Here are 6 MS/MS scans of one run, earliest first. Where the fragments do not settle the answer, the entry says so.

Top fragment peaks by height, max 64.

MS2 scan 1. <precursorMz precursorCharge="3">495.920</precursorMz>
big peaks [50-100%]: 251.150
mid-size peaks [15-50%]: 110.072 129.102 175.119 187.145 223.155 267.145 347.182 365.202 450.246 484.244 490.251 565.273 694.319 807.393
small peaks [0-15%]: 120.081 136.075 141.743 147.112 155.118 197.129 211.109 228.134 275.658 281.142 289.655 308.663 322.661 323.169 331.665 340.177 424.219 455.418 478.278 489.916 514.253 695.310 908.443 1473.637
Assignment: [Delta:H(2)C(2)]-KGQTHTLEDFQR (favoured)
Identified fragments: 175.119 = y1+, 450.246 = y3+, 565.273 = y4+, 694.319 = y5+, 807.393 = y6+, 908.443 = y7+, 155.118 = b1+, 289.655 = b5++, 340.177 = b6++, 514.253 = y8-H2O++, 323.169 = b3-NH3+, 424.219 = b4-NH3+, 281.142 = b5-NH3++, 331.665 = b6-NH3++, 489.916 = precursor-H2O+++, 490.251 = precursor-NH3+++, 110.072 = immonium H, 120.081 = immonium F

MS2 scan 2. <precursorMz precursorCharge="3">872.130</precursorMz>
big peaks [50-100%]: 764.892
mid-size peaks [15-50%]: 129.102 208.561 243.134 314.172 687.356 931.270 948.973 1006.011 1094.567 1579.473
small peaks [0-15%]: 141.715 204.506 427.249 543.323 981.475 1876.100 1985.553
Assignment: ELAILLGM[Oxidation]LDPAEKDEKGMPVTAR picked at isotope +1 (uncertain)
Identified fragments: 543.323 = y5+, 764.892 = y14++, 243.134 = b2+, 314.172 = b3+, 427.249 = b4+

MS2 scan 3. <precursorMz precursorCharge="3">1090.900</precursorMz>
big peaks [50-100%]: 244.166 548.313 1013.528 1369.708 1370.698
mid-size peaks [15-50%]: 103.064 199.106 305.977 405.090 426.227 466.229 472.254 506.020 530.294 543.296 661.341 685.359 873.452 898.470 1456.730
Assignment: no reliable match

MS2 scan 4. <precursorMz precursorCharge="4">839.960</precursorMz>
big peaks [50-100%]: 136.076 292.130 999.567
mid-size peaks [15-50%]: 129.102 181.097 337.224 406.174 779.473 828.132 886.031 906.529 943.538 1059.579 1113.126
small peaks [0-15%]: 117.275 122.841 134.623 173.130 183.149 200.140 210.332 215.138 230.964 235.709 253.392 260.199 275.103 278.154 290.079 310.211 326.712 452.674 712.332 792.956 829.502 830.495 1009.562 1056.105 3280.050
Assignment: LTLVC[Carbamidomethyl]ESAPGPITMDLTGDLEALKKETIVLK picked at isotope +1 (uncertain)
Identified fragments: 260.199 = y2+, 829.502 = y15++, 886.031 = y16++, 943.538 = y17++, 1059.579 = y19++, 828.132 = y23+++, 215.138 = b2+, 129.102 = y1-H2O+, 310.211 = b3-H2O+

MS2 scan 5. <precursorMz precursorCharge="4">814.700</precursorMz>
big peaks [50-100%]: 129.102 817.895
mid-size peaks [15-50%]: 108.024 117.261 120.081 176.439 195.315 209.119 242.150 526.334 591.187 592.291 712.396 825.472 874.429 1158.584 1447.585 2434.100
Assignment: KALEAAQIIIDVLQLPMSKEELVEESQTK picked at isotope +2 (probable)
Identified fragments: 592.291 = y5+, 817.895 = y14++, 874.429 = y15++, 1158.584 = y20++, 712.396 = b7+, 825.472 = b8+, 526.334 = b10++, 129.102 = y1-H2O+

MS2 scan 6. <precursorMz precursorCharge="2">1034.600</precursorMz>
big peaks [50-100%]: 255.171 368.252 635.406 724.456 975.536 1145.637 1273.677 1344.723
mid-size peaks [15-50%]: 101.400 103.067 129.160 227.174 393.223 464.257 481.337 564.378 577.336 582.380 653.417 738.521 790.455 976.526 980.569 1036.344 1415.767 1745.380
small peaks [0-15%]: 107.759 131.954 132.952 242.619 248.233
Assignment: [Acetyl]-VIILTAAAQGIGQAAALAFAR (probable)
Identified fragments: 393.223 = y3+, 464.257 = y4+, 577.336 = y5+, 790.455 = y8+, 975.536 = y10+, 1145.637 = y12+, 1273.677 = y13+, 1344.723 = y14+, 1415.767 = y15+, 255.171 = b2+, 368.252 = b3+, 481.337 = b4+, 582.380 = b5+, 653.417 = b6+, 724.456 = b7+, 980.569 = b10+, 564.378 = b5-H2O+, 635.406 = b6-H2O+, 227.174 = a2+

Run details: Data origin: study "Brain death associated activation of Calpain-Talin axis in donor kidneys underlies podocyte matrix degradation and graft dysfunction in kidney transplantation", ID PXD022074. The sample was sourced from Homo sapiens. The sample: run type: fraction series; material: kidney cortex biopsy, pooled; fraction: gel slice 19. Digestion protease: trypsin. Data acquired on Q Exactive HF.